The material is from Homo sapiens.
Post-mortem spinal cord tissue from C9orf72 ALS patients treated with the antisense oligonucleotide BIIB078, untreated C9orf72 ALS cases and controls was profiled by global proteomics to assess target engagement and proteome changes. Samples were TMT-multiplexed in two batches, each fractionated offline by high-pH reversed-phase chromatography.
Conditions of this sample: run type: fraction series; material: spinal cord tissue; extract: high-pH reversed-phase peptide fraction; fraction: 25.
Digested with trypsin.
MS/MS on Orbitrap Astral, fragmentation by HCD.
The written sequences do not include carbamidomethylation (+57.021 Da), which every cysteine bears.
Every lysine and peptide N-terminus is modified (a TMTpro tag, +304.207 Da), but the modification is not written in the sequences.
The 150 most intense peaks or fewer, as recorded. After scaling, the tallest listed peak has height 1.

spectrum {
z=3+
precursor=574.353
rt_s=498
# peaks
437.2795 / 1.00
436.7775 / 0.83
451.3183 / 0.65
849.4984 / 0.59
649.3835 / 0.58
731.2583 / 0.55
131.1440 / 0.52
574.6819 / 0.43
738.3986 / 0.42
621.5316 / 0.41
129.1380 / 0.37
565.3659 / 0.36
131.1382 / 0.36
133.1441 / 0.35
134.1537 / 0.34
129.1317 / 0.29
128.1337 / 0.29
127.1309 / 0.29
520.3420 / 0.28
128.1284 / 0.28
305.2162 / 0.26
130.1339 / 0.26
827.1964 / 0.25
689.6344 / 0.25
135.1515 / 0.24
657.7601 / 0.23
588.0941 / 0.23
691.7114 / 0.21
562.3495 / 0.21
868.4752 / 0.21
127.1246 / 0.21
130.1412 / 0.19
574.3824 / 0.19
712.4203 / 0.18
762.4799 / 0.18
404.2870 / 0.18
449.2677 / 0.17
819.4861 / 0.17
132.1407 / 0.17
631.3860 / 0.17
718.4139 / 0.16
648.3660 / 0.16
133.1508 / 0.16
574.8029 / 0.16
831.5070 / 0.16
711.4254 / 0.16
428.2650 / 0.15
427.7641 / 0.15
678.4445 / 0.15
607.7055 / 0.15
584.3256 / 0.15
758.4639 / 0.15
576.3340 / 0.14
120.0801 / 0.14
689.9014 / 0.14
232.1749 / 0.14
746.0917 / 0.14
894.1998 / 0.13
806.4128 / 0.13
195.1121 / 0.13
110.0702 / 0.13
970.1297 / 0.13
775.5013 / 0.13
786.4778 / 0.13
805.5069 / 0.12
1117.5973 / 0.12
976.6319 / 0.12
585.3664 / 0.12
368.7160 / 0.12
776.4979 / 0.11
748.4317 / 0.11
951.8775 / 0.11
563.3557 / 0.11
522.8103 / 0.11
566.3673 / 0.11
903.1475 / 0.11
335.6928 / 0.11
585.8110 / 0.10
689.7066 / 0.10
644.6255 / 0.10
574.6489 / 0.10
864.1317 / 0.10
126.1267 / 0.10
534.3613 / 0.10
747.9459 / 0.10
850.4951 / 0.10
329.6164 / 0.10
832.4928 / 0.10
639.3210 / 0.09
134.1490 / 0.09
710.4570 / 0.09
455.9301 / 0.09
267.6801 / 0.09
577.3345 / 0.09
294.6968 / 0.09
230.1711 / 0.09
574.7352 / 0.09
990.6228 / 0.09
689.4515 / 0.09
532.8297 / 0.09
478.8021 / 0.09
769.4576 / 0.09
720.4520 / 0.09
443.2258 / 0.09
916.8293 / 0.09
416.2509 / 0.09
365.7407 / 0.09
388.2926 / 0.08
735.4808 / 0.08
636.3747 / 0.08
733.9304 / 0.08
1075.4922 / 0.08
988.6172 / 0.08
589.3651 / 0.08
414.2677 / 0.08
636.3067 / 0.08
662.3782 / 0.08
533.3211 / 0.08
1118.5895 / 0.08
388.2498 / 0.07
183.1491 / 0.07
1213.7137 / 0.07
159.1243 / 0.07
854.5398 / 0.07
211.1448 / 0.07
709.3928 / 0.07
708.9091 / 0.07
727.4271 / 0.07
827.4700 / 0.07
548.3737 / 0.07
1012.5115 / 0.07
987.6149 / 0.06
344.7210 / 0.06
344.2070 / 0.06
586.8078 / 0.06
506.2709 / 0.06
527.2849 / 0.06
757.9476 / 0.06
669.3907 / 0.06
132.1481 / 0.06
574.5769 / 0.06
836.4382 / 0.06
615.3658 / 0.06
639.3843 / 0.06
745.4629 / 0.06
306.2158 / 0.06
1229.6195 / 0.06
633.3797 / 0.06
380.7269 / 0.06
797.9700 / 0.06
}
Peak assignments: 451.3183 y(1)+, 565.3659 y(2)+, 678.4445 y(3)+, 775.5013 y(4)+, 388.2498 y(4)++, 436.7775 y(5)++, 449.2677 b(2)+, 562.3495 b(3)+, 649.3835 b(4)+, 849.4984 b(6)+, 758.4639 y(4)-NH3+, 428.2650 y(5)-NH3++, 534.3613 a(3)+, 305.2162 whole tag, 126.1267 reporter, 127.1246 reporter, 127.1309 reporter, 128.1284 reporter, 128.1337 reporter, 129.1317 reporter, 129.1380 reporter, 130.1339 reporter, 130.1412 reporter, 131.1382 reporter, 131.1440 reporter, 132.1407 reporter, 132.1481 reporter, 133.1441 reporter, 133.1508 reporter, 134.1490 reporter, 134.1537 reporter, 135.1515 reporter, 563.3557 b(3)+ isotope, 566.3673 y(2)+ isotope, 776.4979 y(4)+ isotope, 850.4951 b(6)+ isotope
Proposed sequence: GSLSLSPPLNK
ID confidence: 99%
Chemical formula: C65[13C]14H135N15[15N]4O22
Bonds covered: 8 of 10
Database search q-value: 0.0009
Protein match: Intraflagellar transport protein 22 homolog (IFT22, Q9H7X7)
Protein positions: 132-142
Residues whose order the peaks leave open: G1-S2, L5-S6